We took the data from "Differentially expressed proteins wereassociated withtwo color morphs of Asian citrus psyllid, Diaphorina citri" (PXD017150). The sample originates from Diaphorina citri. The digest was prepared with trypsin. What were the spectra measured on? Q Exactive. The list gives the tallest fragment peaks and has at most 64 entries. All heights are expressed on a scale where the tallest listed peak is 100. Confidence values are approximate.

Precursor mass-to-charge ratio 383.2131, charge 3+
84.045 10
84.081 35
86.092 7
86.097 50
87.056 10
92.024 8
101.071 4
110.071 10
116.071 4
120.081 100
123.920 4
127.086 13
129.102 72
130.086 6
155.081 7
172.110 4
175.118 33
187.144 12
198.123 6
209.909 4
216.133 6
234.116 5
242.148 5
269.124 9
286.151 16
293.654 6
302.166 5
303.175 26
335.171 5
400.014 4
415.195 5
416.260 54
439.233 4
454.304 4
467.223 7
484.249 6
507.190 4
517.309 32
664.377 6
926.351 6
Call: SKGPNFTIQR (confidence 0.98)
Modified residues: none
Elemental formula: C50H82N16O15
Calculated monoisotopic mass: 1146.6146 Da
Precursor error: +2.5 ppm
Matched intensity: 71%
Backbone bonds with an ion: 6 of 9
Residues the ladder does not order: S1-K2, G3-N5
Peak identities:
84.045 10 imm. Q-17
84.081 35 imm. K-17
86.092 7 none
86.097 50 imm. L/I
87.056 10 imm. N
92.024 8 none
101.071 4 imm. Q
110.071 10 none
116.071 4 none
120.081 100 imm. F
123.920 4 none
127.086 13 internal GP-28
129.102 72 none
130.086 6 none
155.081 7 internal GP
172.110 4 none
175.118 33 y1
187.144 12 none
198.123 6 b2-18
209.909 4 none
216.133 6 b2
234.116 5 b5-17^2+
242.148 5 internal IQ
269.124 9 internal GPN
286.151 16 y2-17
293.654 6 none
302.166 5 none
303.175 26 y2
335.171 5 none
400.014 4 none
415.195 5 none
416.260 54 y3
439.233 4 none
454.304 4 none
467.223 7 b5-17
484.249 6 b5
507.190 4 none
517.309 32 y4
664.377 6 y5
926.351 6 none